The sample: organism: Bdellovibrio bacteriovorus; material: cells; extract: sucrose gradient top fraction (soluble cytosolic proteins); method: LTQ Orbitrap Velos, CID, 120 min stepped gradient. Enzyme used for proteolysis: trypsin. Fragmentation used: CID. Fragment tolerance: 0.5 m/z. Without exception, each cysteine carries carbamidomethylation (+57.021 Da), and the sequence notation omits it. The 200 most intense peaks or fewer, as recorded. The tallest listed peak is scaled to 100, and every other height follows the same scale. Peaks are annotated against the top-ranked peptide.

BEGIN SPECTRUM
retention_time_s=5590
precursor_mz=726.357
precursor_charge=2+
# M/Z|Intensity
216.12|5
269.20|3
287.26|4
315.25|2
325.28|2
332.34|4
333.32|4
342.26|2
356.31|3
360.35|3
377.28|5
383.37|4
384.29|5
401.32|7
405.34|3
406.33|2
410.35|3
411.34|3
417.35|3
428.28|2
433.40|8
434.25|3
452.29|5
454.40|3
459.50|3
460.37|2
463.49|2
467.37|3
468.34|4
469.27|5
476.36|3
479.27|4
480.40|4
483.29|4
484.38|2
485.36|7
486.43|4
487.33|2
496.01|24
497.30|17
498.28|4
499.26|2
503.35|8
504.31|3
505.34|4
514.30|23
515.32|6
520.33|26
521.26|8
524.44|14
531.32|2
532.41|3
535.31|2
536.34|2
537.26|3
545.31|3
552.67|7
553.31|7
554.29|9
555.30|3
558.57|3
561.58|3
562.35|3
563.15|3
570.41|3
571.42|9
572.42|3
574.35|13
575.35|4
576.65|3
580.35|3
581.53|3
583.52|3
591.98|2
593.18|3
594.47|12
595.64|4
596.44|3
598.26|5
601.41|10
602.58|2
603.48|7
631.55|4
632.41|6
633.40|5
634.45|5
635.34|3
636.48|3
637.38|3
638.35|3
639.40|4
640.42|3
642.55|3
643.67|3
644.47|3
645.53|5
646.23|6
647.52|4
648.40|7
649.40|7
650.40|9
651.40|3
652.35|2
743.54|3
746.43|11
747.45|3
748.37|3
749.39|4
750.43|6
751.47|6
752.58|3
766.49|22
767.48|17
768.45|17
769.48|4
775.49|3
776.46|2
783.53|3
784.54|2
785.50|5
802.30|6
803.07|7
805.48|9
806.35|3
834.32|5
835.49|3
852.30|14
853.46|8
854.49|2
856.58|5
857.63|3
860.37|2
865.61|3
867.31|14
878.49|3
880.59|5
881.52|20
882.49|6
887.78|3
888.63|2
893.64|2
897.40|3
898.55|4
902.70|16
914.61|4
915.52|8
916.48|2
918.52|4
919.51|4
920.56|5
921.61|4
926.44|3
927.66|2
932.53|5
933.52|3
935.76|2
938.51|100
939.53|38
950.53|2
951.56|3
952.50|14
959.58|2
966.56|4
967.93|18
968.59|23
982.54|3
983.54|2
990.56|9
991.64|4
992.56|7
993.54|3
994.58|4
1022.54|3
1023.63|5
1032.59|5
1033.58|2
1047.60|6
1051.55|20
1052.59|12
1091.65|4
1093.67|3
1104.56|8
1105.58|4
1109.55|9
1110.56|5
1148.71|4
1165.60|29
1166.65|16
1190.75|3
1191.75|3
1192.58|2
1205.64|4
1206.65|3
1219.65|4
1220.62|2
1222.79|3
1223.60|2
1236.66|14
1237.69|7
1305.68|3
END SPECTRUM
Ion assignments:
m/z 216.12: b2
m/z 269.20: b3-H2O
m/z 287.26: b3
m/z 401.32: b4
m/z 497.30: b5-NH3
m/z 498.28: b5-NH3 iso1
m/z 503.35: y5-NH3
m/z 504.31: y5-NH3 iso1
m/z 514.30: b5
m/z 515.32: b5 iso1
m/z 520.33: y5
m/z 521.26: y5 iso1
m/z 553.31: b6-H2O
m/z 554.29: b6-NH3
m/z 555.30: b6-NH3 iso1
m/z 571.42: b6
m/z 572.42: b6 iso1
m/z 574.35: y11-H2O++
m/z 650.40: y6-NH3
m/z 651.40: y6-NH3 iso1
m/z 766.49: y7
m/z 785.50: b8
m/z 881.52: y8
m/z 882.49: y8 iso1
m/z 915.52: b9-NH3
m/z 916.48: b9-NH3 iso1
m/z 932.53: b9
m/z 933.52: b9 iso1
m/z 938.51: y9
m/z 939.53: y9 iso1
m/z 1051.55: y10
m/z 1052.59: y10 iso1
m/z 1165.60: y11
m/z 1166.65: y11 iso1
m/z 1236.66: y12
m/z 1237.69: y12 iso1
m/z 1305.68: b13
Peptide call: NTANLGDVFSTNAK (99%)
Modifications: none; Elemental formula: C61H98N18O23; Calculated monoisotopic mass: 1450.7052 Da; Share of listed intensity explained: 39%; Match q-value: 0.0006; Protein match: VWFA domain-containing protein (Bd1483, Q6MMY6); Protein positions: 133-146; Species: Bdellovibrio bacteriovorus; Measured neutral mass: 1450.699 Da; Order taken from the database: N1-T2, S10-A13